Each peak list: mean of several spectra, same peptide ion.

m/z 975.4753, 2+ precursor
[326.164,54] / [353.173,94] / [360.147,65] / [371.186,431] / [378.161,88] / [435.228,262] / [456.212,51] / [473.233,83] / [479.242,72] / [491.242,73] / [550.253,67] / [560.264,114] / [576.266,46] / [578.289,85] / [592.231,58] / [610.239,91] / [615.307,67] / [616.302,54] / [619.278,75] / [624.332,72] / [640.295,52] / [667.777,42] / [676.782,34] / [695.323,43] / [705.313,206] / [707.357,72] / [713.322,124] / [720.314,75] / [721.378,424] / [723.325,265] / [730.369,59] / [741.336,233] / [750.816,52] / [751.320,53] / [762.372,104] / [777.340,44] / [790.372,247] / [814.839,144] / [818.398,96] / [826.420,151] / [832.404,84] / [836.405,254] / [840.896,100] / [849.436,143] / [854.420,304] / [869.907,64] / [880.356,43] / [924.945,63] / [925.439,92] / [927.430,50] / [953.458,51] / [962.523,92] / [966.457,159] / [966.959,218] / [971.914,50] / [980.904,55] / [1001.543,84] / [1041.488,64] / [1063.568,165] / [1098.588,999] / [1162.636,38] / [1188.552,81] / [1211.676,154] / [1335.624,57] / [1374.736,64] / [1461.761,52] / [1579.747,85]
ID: TPATPFFFNTLYDPYR (99%)
Calculated mass: 1948.9359 Da; Order not fixed by the main ion series: P2-A3, P5-F6, T10-L11, P14-R16
Explained peaks:
b(4)-H2O: 353.173
b(4): 371.186
y(3): 435.228
y(4): 550.253
b(6): 615.307
b(6) isotope: 616.302
y(5)-H2O: 695.323
y(5): 713.322
b(7): 762.372
y(12)++: 790.372
y(13)++: 840.896
y(15)++: 924.945
y(15)++ isotope: 925.439
y(7): 927.430
precursor-H2O++: 966.457
precursor-NH3++: 966.959
y(8): 1041.488
y(9): 1188.552
y(10): 1335.624
y(12): 1579.747

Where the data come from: organism=Zea mays. Fragmented using CID.